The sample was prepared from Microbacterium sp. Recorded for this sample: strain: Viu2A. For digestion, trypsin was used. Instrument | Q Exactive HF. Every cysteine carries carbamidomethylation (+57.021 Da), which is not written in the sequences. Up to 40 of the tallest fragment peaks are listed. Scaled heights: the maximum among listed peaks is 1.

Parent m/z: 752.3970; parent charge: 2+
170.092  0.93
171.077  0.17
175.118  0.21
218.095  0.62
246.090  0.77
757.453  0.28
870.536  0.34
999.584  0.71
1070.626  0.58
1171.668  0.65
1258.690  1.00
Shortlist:
* NMSTAEIIEQIVR - 99%
Modifications: none
Theoretical neutral mass: 1502.7763 Da
Precursor mass error: +2.1 ppm
Cleavages seen: 7 of 12
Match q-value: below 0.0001
Protein: Probable dual-specificity RNA methyltransferase RlmN (rlmN, A0A4Y4BAH4)
What each peak is: 175.118 is y(1), 218.095 is a(2), 246.090 is b(2), 757.453 is y(6), 870.536 is y(7), 999.584 is y(8), 1070.626 is y(9), 1171.668 is y(10), 1258.690 is y(11)